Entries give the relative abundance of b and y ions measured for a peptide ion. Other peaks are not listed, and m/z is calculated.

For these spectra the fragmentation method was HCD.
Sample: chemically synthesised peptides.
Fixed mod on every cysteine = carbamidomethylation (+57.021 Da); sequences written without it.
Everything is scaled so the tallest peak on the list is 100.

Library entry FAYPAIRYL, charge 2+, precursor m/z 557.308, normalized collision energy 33
| 132.102 | 1 | (y1)
| 219.113 | 22 | (b2)
| 295.165 | 1 | (y2)
| 366.724 | 33 | (y6++)
| 382.176 | 2 | (b3)
| 448.255 | 4 | (y7++)
| 451.266 | 3 | (y3)
| 564.350 | 8 | (y4)
| 635.388 | 19 | (y5)
| 732.440 | 100 | (y6)
| 819.451 | 1 | (b7)
| 895.504 | 17 | (y7)
| 966.541 | 6 | (y8)

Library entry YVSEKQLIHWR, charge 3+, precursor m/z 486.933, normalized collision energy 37
| 175.119 | 35 | (y1)
| 249.632 | 14 | (y3++)
| 263.139 | 14 | (b2)
| 306.174 | 2 | (y4++)
| 350.171 | 2 | (b3)
| 361.198 | 48 | (y2)
| 362.716 | 1 | (y5++)
| 368.187 | 2 | (b6++)
| 426.746 | 4 | (y6++)
| 479.214 | 1 | (b4)
| 490.793 | 28 | (y7++)
| 498.257 | 100 | (y3)
| 555.314 | 4 | (y8++)
| 598.830 | 23 | (y9++)
| 607.309 | 2 | (b5)
| 611.341 | 64 | (y4)
| 648.365 | 6 | (y10++)
| 724.425 | 86 | (y5)
| 735.367 | 5 | (b6)
| 848.451 | 2 | (b7)
| 852.484 | 78 | (y6)
| 961.535 | 1 | (b8)
| 980.579 | 19 | (y7)
| 1109.621 | 2 | (y8)
| 1196.653 | 2 | (y9)

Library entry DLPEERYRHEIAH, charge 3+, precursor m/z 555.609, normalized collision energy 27
| 156.077 | 82 | (y1)
| 227.114 | 8 | (y2)
| 229.118 | 13 | (b2)
| 340.198 | 3 | (y3)
| 530.265 | 6 | (b8++)
| 541.286 | 10 | (y8++)
| 598.794 | 2 | (b9++)
| 605.807 | 11 | (y9++)
| 606.299 | 10 | (y5)
| 663.315 | 13 | (b10++)
| 670.329 | 4 | (y10++)
| 718.855 | 100 | (y11++)
| 719.857 | 40 | (b11++)
| 755.376 | 98 | (b12++)

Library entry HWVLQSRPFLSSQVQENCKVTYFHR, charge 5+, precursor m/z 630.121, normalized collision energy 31
| 175.119 | 37 | (y1)
| 312.178 | 15 | (y2)
| 324.146 | 48 | (b2)
| 423.214 | 20 | (b3)
| 454.248 | 9 | (b7++)
| 459.246 | 38 | (y3)
| 475.764 | 8 | (y7++)
| 555.779 | 10 | (y8++)
| 576.309 | 100 | (b9++)
| 612.801 | 40 | (y9++)
| 622.310 | 37 | (y4)
| 632.851 | 72 | (b10++)
| 676.367 | 69 | (b11++)
| 677.322 | 50 | (y10++)
| 719.883 | 47 | (b12++)
| 723.357 | 57 | (y5)
| 741.351 | 91 | (y11++)
| 783.912 | 74 | (b13++)
| 790.886 | 64 | (y12++)
| 822.426 | 41 | (y6)

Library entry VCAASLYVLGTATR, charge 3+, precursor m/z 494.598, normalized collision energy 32
| 175.119 | 6 | (y1)
| 260.106 | 4 | (b2)
| 276.167 | 1 | (y2)
| 309.682 | 1 | (y6++)
| 331.143 | 5 | (b3)
| 347.204 | 7 | (y3)
| 402.181 | 5 | (b4)
| 448.251 | 16 | (y4)
| 489.213 | 1 | (b5)
| 505.273 | 100 | (y5)
| 602.297 | 19 | (b6)
| 618.357 | 46 | (y6)
| 717.425 | 10 | (y7)
| 765.360 | 20 | (b7)
| 864.428 | 4 | (b8)
| 880.489 | 2 | (y8)

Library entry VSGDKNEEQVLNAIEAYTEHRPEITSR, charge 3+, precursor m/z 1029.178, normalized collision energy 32
| 175.119 | 37 | (y1)
| 187.108 | 13 | (b2)
| 244.129 | 12 | (b3)
| 301.151 | 14 | (b6++)
| 359.156 | 25 | (b4)
| 476.283 | 18 | (y4)
| 498.273 | 48 | (y8++)
| 601.294 | 23 | (b6)
| 613.318 | 12 | (y10++)
| 702.378 | 25 | (y6)
| 730.368 | 49 | (y12++)
| 794.889 | 21 | (y13++)
| 851.431 | 20 | (y14++)
| 859.379 | 24 | (b8)
| 886.950 | 27 | (y15++)
| 943.971 | 55 | (y16++)
| 987.438 | 14 | (b9)
| 995.538 | 14 | (y8)
| 1000.513 | 100 | (y17++)
| 1050.048 | 44 | (y18++)
| 1086.506 | 13 | (b10)
| 1114.077 | 61 | (y19++)
| 1178.598 | 56 | (y20++)
| 1243.120 | 79 | (y21++)
| 1300.141 | 60 | (y22++)

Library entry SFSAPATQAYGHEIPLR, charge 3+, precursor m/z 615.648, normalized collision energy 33
| 175.119 | 10 | (y1)
| 235.108 | 43 | (b2)
| 288.203 | 1 | (y2)
| 322.140 | 16 | (b3)
| 382.724 | 4 | (y6++)
| 385.256 | 48 | (y3)
| 393.177 | 1 | (b4)
| 411.235 | 2 | (y7++)
| 492.767 | 3 | (y8++)
| 498.340 | 19 | (y4)
| 528.285 | 5 | (y9++)
| 592.315 | 5 | (y10++)
| 627.382 | 13 | (y5)
| 642.838 | 30 | (y11++)
| 678.357 | 20 | (y12++)
| 726.883 | 100 | (y13++)
| 762.402 | 10 | (y14++)
| 764.441 | 14 | (y6)
| 805.918 | 12 | (y15++)
| 821.463 | 40 | (y7)
| 984.526 | 39 | (y8)
| 1055.563 | 37 | (y9)
| 1183.622 | 13 | (y10)
| 1284.670 | 12 | (y11)
| 1355.707 | 5 | (y12)
| 1452.759 | 2 | (y13)

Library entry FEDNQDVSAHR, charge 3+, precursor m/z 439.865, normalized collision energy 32
| 156.593 | 5 | (y2++)
| 175.119 | 28 | (y1)
| 235.627 | 7 | (y4++)
| 277.118 | 13 | (b2)
| 285.161 | 5 | (y5++)
| 312.178 | 17 | (y2)
| 383.215 | 21 | (y3)
| 406.704 | 7 | (y7++)
| 463.726 | 7 | (y8++)
| 470.247 | 100 | (y4)
| 506.188 | 4 | (b4)
| 521.239 | 15 | (y9++)
| 569.315 | 32 | (y5)
| 585.760 | 7 | (y10++)
| 634.247 | 5 | (b5)
| 684.342 | 32 | (y6)
| 749.274 | 7 | (b6)
| 812.401 | 6 | (y7)

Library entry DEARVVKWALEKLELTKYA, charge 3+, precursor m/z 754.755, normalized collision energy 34
| 245.077 | 10 | (b2)
| 253.118 | 100 | (y2)
| 286.145 | 1 | (b5++)
| 316.114 | 1 | (b3)
| 381.213 | 30 | (y3)
| 399.727 | 1 | (b7++)
| 419.239 | 14 | (y7++)
| 472.215 | 7 | (b4)
| 482.261 | 13 | (y4)
| 483.287 | 7 | (y8++)
| 492.767 | 25 | (b8++)
| 528.285 | 28 | (b9++)
| 547.808 | 2 | (y9++)
| 584.827 | 12 | (b10++)
| 595.345 | 11 | (y5)
| 604.350 | 5 | (y10++)
| 639.869 | 3 | (y11++)
| 649.349 | 17 | (b11++)
| 670.352 | 50 | (b6)
| 713.396 | 39 | (b12++)
| 724.388 | 9 | (y6)
| 732.909 | 3 | (y12++)
| 769.938 | 33 | (b13++)
| 798.447 | 43 | (b7)
| 834.459 | 36 | (b14++)
| 837.472 | 9 | (y7)
| 891.001 | 37 | (b15++)
| 941.525 | 55 | (b16++)
| 965.567 | 9 | (y8)
| 984.526 | 8 | (b8)
| 1005.573 | 34 | (b17++)
| 1055.563 | 8 | (b9)
| 1094.609 | 6 | (y9)
| 1168.647 | 7 | (b10)
| 1207.693 | 4 | (y10)
| 1278.730 | 2 | (y11)
| 1297.690 | 5 | (b11)